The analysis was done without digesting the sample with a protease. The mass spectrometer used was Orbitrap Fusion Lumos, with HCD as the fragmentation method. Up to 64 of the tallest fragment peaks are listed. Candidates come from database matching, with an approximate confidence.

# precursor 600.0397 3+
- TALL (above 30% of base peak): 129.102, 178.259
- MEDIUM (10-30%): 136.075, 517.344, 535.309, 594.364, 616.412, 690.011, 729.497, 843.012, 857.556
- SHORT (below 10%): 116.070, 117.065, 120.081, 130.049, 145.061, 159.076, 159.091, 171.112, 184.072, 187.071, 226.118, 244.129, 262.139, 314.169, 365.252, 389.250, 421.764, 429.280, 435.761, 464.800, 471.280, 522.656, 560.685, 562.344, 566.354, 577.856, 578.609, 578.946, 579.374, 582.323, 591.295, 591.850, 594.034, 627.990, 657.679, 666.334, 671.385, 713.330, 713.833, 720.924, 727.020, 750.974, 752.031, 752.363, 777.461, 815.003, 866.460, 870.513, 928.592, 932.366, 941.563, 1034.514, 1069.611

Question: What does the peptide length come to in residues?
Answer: Length: 16 residues.

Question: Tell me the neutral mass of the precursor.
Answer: It is 1797.097 Da, since (m/z − 1.00728) × 3 gives that value.

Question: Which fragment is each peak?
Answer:
389.250 → y3
517.344 → y4
616.412 → y5
729.497 → y6
365.252 → y6++
857.556 → y7
429.280 → y7++
928.592 → y8
464.800 → y8++
843.012 → y15++
562.344 → y15+++
171.112 → b2
870.513 → b8
435.761 → b8++
471.280 → b9++
1069.611 → b10
535.309 → b10++
591.850 → b11++
594.034 → precursor-H2O+++
594.364 → precursor-NH3+++

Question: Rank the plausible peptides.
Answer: IGQKRSTVAQLVKRLT
Estimated probability: 99%
Other contenders: none in contention